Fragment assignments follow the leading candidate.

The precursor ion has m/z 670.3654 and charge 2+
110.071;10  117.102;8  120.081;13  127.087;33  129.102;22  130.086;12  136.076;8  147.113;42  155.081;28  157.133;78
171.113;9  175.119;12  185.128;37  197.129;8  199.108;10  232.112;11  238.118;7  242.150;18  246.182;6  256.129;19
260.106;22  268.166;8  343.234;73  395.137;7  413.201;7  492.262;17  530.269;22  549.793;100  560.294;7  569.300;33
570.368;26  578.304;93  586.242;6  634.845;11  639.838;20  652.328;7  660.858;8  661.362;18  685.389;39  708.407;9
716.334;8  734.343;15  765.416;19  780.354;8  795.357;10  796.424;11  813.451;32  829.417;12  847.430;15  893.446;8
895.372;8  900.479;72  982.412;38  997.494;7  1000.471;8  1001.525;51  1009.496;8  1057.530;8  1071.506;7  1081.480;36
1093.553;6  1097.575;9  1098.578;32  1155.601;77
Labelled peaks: 127.09 (internal GP-CO), 129.10 (y1-H2O), 130.09 (y1-NH3), 147.11 (y1), 155.08 (internal GP), 157.13 (a2), 171.11 (internal LG), 185.13 (b2), 197.13 (internal PV), 199.11 (internal PT), 238.12 (internal GPT-H2O), 242.15 (b3), 246.18 (y2), 256.13 (internal GPT), 268.17 (internal LGP), 343.23 (y3), 492.26 (y10-H2O++), 549.79 (y11++), 569.30 (y12-H2O++), 578.30 (y12++), 634.85 (y13++), 661.36 (prec-H2O++), 685.39 (y7), 796.42 (y8-NH3), 813.45 (y8), 900.48 (y9), 997.49 (b11), 1001.53 (y10), 1098.58 (y11), 1155.60 (y12)
Match: ALGPTSQDGGLPVK
Confidence: very high, 99%
Alternatives: nothing close
Modifications: none
Formula: C58H98N16O20
Matched intensity: 70%
Bonds covered: 10 of 13
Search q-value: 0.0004
Precursor neutral mass: 1338.716 Da
Order taken from the database: D8-L11

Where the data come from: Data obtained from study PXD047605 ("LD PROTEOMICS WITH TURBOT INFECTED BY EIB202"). The sample was obtained from Scophthalmus maximus. Sample conditions: material: liver lipid droplets; time: 48 hours post-injection; treatment: PBS injection (control). The digesting enzyme was trypsin. Recorded with HCD fragmentation (instrument: Q Exactive HF).